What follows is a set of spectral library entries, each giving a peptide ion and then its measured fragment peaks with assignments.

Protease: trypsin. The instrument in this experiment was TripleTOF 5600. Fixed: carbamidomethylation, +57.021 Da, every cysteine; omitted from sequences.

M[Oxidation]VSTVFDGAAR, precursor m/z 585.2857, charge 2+
> 102.0902/11
> 134.9923/13
> 150.9884/14
> 155.1168/8
> 202.1049/14
> 210.0272/9
> 219.1191/29 (a2)
> 247.1093/23 (b2)
> 255.1374/12
> 270.1454/17 (b3-64)
> 272.1740/8
> 281.0996/15
> 284.1863/18
> 286.9884/68
> 298.9627/16
> 302.1975/9
> 315.1409/7
> 334.1497/7 (b3)
> 374.2199/27 (y4)
> 435.7769/35
> 436.2772/37
> 462.2077/6
> 485.2862/8
> 486.2970/6
> 489.2570/7
> 507.2908/8
> 567.1763/5
> 567.2723/11
> 576.2913/5 (p-18(2+))
> 636.3155/34 (y6)
> 672.4131/7
> 689.3932/5
> 713.3629/6
> 735.3830/24 (y7)
> 743.4330/38
> 743.4601/9
> 744.4144/11
> 744.4528/8
> 752.3477/4
> 788.4452/5
> 804.3657/4
> 836.4319/20 (y8)
> 870.5476/4
> 878.4424/4
> 887.4363/11
> 905.4556/5 (y9-18)
> 922.5060/4
> 923.4614/80 (y9)
> 923.5140/13
> 924.4337/4 (b9)
> 924.4933/9
> 953.6506/6
> 985.6012/4
> 1022.5322/9 (y10)
> 1032.5299/4
> 1169.4246/22
> 1169.5665/100 (p)
Confidence: confident, 99%

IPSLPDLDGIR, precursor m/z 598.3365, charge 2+
> 110.0720/2
> 120.0782/2
> 157.0945/2
> 167.0793/5
> 175.1192/3 (y1)
> 183.1451/2
> 185.0913/5 (internal-PS)
> 201.1228/2 (internal-SL)
> 211.1414/5 (b2)
> 211.1502/1
> 213.0871/5 (internal-PD)
> 229.1160/3 (internal-DL)
> 252.1635/1
> 280.1653/17 (b3-18)
> 286.1370/2
> 298.1749/16 (b3)
> 310.1860/2
> 325.1830/1
> 326.1674/1
> 328.2010/2 (y3-17)
> 344.1336/1
> 345.2256/22 (y3)
> 355.1991/1
> 371.2252/1
> 379.2097/2
> 383.2605/5
> 393.2113/4 (y7(2+))
> 403.2346/1
> 411.2510/5
> 411.2737/3
> 441.1967/3 (internal-PDLD)
> 445.2439/1
> 449.7562/3 (y8(2+))
> 460.2590/2 (y4)
> 510.2518/2
> 541.7945/17 (y10(2+))
> 542.2719/2
> 573.3427/9 (y5)
> 574.3273/2
> 583.3171/2
> 589.3374/2 (p-18(2+))
> 595.3259/1
> 671.3391/2 (y6-17)
> 688.3609/6 (y6)
> 688.3873/2
> 698.3536/1
> 760.3846/2
> 768.3851/2 (y7-17)
> 774.3931/1
> 785.4153/79 (y7)
> 785.4639/2
> 786.4328/5
> 851.4404/1 (b8)
> 898.4932/7 (y8)
> 923.4518/2
> 967.4909/1
> 967.5423/1
> 967.5491/2
> 976.4490/1
> 985.5261/32 (y9)
> 995.5126/2
> 1082.5435/3
> 1082.5950/10 (y10)
> 1195.6663/100 (p)
Confidence: confident, 99%

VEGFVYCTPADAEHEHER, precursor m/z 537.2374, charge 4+
> 110.0709/9 (imm. H)
> 120.0813/12 (imm. F)
> 133.0425/8 (imm. C(cam))
> 136.0739/26 (imm. Y)
> 169.0965/5 (internal-PA)
> 175.1197/8 (y1)
> 177.1017/6 (internal-GF-28)
> 181.0945/4
> 187.0717/6 (internal-EG)
> 201.1209/15 (a2)
> 205.0973/5 (internal-GF)
> 221.1029/5
> 229.1184/18 (b2)
> 249.0969/6 (internal-EH-18)
> 267.1086/9 (internal-EH)
> 281.0512/7
> 284.1246/15 (internal-PAD)
> 286.1325/6
> 286.1458/6 (y2-18)
> 304.1622/18 (y2)
> 316.1314/6 (internal-EGF-18)
> 334.1393/15 (internal-EGF)
> 355.1642/8 (internal-PADA)
> 386.1598/6
> 387.2039/7
> 397.5103/8 (y10(3+))
> 405.2130/17 (a4)
> 424.1956/5 (y3-17)
> 433.2082/20 (b4)
> 436.1857/5
> 441.2173/16 (y3)
> 441.2340/6
> 502.2281/7
> 504.2798/7 (a5)
> 510.2326/8
> 532.2760/18 (b5)
> 570.2520/10
> 570.2734/10 (y4)
> 601.2974/6
> 637.2981/4
> 646.2981/13 (y11(2+))
> 695.3520/9 (b6)
> 707.3213/32 (y5)
> 750.3102/5
> 764.3574/8
> 836.3505/9 (y6)
> 836.3841/6
> 856.5216/6
> 907.3977/12
> 907.4023/7 (y7)
> 1018.9667/4
> 1022.3919/8
> 1022.4310/7 (y8)
> 1022.4479/10
> 1093.4390/7
> 1093.4714/12 (y9)
> 1093.4877/5
> 1190.5151/100 (y10)
> 1273.5507/10 (y11-18)
> 1291.5554/19 (y11)
> 1342.5760/13
> 1451.6138/9 (y12)
> 1505.6401/6
> 1614.6530/8 (y13)
Confidence: confident, 99%

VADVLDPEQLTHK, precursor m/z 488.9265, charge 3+
> 110.0708/13 (imm. H)
> 129.1004/5
> 130.0876/4 (y1-17)
> 143.1163/20 (a2)
> 156.0757/4
> 171.1114/15 (b2)
> 185.1627/5
> 187.0681/4
> 187.1079/28 (internal-DV-28)
> 199.1072/8 (internal-PE-28)
> 213.1614/4 (internal-VL)
> 214.1562/4
> 215.1018/18 (internal-DV)
> 227.1039/8 (internal-PE)
> 229.1192/6 (internal-LD)
> 239.1136/9 (internal-TH)
> 266.1612/10 (y2-18)
> 284.1725/13 (y2)
> 286.1413/35 (b3)
> 324.1157/4
> 328.1854/10 (internal-DVL)
> 342.1409/4
> 355.1607/18 (internal-PEQ)
> 357.2130/5 (a4)
> 367.2096/4 (y3-18)
> 385.2129/18 (b4)
> 385.2324/8
> 399.2254/4 (internal-ADVL)
> 403.2335/10
> 435.2427/5
> 440.2601/4
> 443.2165/5 (internal-DVLD)
> 468.2368/7
> 498.3093/8 (y4)
> 502.2960/7
> 514.2518/5
> 569.2891/5
> 609.3342/6 (y5-17)
> 613.3252/5 (b6)
> 626.3590/10 (y5)
> 626.3821/7
> 656.3635/7
> 683.3552/16 (y12(2+))
> 683.8437/6
> 706.3458/8
> 724.3819/4
> 755.3969/9 (y6)
> 769.4410/4
> 816.4348/6
> 834.4471/9 (y7-18)
> 852.4524/100 (y7)
> 852.4794/11
> 852.4917/8
> 853.4443/8
> 949.4543/5 (b9-18)
> 967.4839/25 (b9)
> 967.4875/8
> 967.5222/4
> 968.4721/5
> 1080.5579/11 (b10)
> 1080.5621/12 (y9)
> 1080.5947/9
> 1179.6388/9 (y10)
> 1294.6592/44 (y11)
Confidence: confident, 99%